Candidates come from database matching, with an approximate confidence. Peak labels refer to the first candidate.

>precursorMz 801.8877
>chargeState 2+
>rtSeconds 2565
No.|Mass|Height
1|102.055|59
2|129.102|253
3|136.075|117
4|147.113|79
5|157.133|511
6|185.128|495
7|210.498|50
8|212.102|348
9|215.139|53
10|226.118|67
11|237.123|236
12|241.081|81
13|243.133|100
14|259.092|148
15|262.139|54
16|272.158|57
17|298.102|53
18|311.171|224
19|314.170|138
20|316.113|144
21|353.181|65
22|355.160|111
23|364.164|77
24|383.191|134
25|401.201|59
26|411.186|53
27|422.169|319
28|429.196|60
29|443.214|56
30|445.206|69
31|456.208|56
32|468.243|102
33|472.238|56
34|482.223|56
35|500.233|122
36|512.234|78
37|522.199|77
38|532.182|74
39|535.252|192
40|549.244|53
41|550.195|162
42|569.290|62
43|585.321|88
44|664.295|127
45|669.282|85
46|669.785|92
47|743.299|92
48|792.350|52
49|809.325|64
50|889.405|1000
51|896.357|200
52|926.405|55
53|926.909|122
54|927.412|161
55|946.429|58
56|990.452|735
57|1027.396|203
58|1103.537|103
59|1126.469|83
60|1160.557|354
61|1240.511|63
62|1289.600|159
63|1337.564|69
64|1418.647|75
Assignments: y(1) = 147.113, y(2) = 262.139, y(3) = 422.169, y(4) = 535.252, y(5) = 664.295, y(6) = 792.350, y(7) = 889.405, y(7) 2+ = 445.206, y(8) = 990.452, y(9) = 1103.537, y(10) = 1160.557, y(11) = 1289.600, y(12) = 1418.647, b(2) = 185.128, b(3) = 314.170, b(4) = 443.214, b(5) = 500.233, y(1)-H2O = 129.102, b(5)-H2O = 482.223, a(2) = 157.133, a(5) = 472.238, internal IT = 215.139, internal PQ = 226.118, internal EE-H2O = 241.081, internal LE = 243.133, internal EE = 259.092, internal GIT = 272.158, internal EEG-H2O = 298.102, internal EEG = 316.113, internal PQE = 355.160, internal EGIT = 401.201, internal LEEG = 429.196, internal TPQE = 456.208, internal PQEI = 468.243, internal PQEIC(cam)D = 743.299, imm(E) = 102.055
Peptide call: ALEEGITPQEIC(cam)DK [99%]
PTMs: carbamidomethylation on C12
Calculated mass: 1601.7607 Da
Precursor error: +0.1 ppm
Share of listed intensity explained: 66%
Precursor neutral mass: 1601.761 Da
Probably mixed in: TYPNVMSMENAGC(cam)K [z=2] - y(3) = 364.164, y(5) = 549.244, y(7) = 809.325, y(8) = 896.357, y(9) = 1027.396, y(10) = 1126.469, y(11) = 1240.511, y(12) = 1337.564

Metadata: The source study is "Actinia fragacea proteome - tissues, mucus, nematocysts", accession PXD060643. The origin of the sample is Actinia fragacea. Recorded for this sample: material: nematocysts; extract: SDT buffer protein extract, trypsin digest. Proteins were proteolysed with trypsin. The data come from Q Exactive HF.